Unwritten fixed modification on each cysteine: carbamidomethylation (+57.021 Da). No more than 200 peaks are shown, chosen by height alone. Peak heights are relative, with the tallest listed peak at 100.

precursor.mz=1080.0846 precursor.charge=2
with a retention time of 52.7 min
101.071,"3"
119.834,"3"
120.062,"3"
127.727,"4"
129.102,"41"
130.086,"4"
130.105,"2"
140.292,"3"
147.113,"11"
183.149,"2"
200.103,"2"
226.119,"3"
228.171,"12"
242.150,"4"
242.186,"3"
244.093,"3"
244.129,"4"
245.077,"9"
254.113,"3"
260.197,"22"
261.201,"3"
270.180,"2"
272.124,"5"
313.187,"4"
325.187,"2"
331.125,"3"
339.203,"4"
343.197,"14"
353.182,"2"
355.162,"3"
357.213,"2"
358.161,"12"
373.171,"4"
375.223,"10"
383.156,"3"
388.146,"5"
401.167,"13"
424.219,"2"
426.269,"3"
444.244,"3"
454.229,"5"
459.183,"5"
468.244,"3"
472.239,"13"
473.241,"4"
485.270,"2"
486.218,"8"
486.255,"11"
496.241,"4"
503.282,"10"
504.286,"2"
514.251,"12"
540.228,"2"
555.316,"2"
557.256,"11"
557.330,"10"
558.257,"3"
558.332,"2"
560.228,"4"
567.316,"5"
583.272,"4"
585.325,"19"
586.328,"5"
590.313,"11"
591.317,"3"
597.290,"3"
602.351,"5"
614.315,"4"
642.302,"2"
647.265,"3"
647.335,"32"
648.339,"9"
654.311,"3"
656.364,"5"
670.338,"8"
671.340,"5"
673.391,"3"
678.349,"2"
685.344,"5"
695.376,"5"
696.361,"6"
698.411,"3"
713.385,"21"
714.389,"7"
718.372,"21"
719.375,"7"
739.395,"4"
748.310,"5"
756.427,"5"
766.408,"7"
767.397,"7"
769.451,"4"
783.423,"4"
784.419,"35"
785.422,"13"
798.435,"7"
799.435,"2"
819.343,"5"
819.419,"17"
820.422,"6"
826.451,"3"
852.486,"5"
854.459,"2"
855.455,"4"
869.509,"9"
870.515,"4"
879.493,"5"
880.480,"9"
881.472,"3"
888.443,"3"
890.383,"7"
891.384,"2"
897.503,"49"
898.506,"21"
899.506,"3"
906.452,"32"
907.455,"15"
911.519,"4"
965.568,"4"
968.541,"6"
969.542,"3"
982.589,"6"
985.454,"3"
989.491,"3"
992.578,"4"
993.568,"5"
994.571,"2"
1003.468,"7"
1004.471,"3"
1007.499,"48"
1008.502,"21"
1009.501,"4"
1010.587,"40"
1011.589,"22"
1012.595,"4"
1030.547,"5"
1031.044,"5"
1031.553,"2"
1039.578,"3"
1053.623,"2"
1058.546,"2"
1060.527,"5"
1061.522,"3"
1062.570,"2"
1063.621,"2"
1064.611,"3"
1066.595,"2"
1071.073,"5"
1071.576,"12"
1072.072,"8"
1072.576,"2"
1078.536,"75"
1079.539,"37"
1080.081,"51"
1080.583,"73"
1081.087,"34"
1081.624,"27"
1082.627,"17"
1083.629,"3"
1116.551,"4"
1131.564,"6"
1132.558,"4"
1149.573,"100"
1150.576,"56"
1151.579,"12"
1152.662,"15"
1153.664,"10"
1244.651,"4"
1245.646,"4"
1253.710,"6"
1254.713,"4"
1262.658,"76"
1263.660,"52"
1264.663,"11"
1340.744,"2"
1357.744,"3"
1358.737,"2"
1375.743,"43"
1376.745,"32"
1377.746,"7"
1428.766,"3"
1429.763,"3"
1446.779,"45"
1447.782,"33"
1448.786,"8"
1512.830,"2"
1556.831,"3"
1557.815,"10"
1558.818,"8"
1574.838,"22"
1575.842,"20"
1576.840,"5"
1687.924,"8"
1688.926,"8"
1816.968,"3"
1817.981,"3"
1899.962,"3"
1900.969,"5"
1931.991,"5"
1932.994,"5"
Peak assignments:
y1 147.113
y2 260.197
y3 375.223
y4 503.282
y5 590.313
y6 647.335
y7 718.372
y8 819.419
y9 906.452
y10 1007.499
y12 1149.573
y13 1262.658
y14 1375.743
y15 1446.779
y16 1574.838
y17 1687.924
y18 1816.968
y19 1931.991
y20++ 1030.547
b2 228.171
b3 343.197
b4 472.239
b5 585.325
b6 713.385
b7 784.419
b8 897.503
b9 1010.587
b11 1152.662
b12 1253.710
b13 1340.744
b15 1512.830
b19 1899.962
y1-H2O 129.102
y1-NH3 130.086
y2-H2O 242.186
y3-H2O 357.213
y4-H2O 485.270
y4-NH3 486.255
y9-H2O 888.443
y10-H2O 989.491
y11-H2O 1060.527
y12-H2O 1131.564
y13-H2O 1244.651
y14-H2O 1357.744
y15-H2O 1428.766
y16-H2O 1556.831
y16-NH3 1557.815
b3-H2O 325.187
b4-H2O 454.229
b5-H2O 567.316
b6-H2O 695.376
b6-NH3 696.361
b7-H2O 766.408
b7-NH3 767.397
b8-H2O 879.493
b8-NH3 880.480
b9-H2O 992.578
b9-NH3 993.568
b10-H2O 1063.621
a4 444.244
a5 557.330
a7 756.427
a8 869.509
a9 982.589
precursor-H2O++ 1071.073
precursor-NH3++ 1071.576
precursor++ 1080.081
internal QA 200.103
internal LQ 242.150
internal QD 244.093
internal KD 244.129
internal DE 245.077
internal LQA 313.187
internal SQD 331.125
internal KDE-H2O 355.162
internal DEL 358.161
internal KDE 373.171
internal GSQD 388.146
internal LQAL 426.269
internal DELQ 486.218
Q immonium 101.071
y1-H2O 13C 130.105
y2 13C 261.201
b4 13C 473.241
y4 13C 504.286
a5 13C 558.332
b5 13C 586.328
y5 13C 591.317
y6 13C 648.339
b6 13C 714.389
y7 13C 719.375
b7 13C 785.422
y8 13C 820.422
a8 13C 870.515
b8 13C 898.506
b8 13C2 899.506
y9 13C 907.455
b9-NH3 13C 994.571
y10 13C 1008.502
y10 13C2 1009.501
b9 13C 1011.589
b9 13C2 1012.595
y20++ 13C 1031.044
y20++ 13C2 1031.553
y11-H2O 13C 1061.522
precursor-NH3++ 13C 1072.072
precursor-NH3++ 13C2 1072.576
precursor++ 13C 1080.583
precursor++ 13C2 1081.087
y12-H2O 13C 1132.558
y12 13C 1150.576
y12 13C2 1151.579
b11 13C 1153.664
y13-H2O 13C 1245.646
b12 13C 1254.713
y13 13C 1263.660
y13 13C2 1264.663
y14-H2O 13C 1358.737
y14 13C 1376.745
y14 13C2 1377.746
y15-H2O 13C 1429.763
y15 13C 1447.782
y15 13C2 1448.786
y16-NH3 13C 1558.818
y16 13C 1575.842
y16 13C2 1576.840
y17 13C 1688.926
y18 13C 1817.981
b19 13C 1900.969
y19 13C 1932.994
Candidate: VKDELQALLAATSTAGSQDIK - almost certain
Mods: none; Chemical formula: C92H159N25O34; Theoretical neutral mass: 2158.1481 Da; Intensity explained: 80%; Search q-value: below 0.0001; Source protein: Alpha-1-syntrophin (SNTA1, Q13424); Residues: 275-295; Species: Homo sapiens; Precursor neutral mass: 2158.155 Da

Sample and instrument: Biological source: Homo sapiens. Sample details: material: right atrium biopsy; clinical group: mitral valve regurgitation; fraction: 5. Peptides were generated by digestion with trypsin. Run on Q Exactive, fragmented with HCD.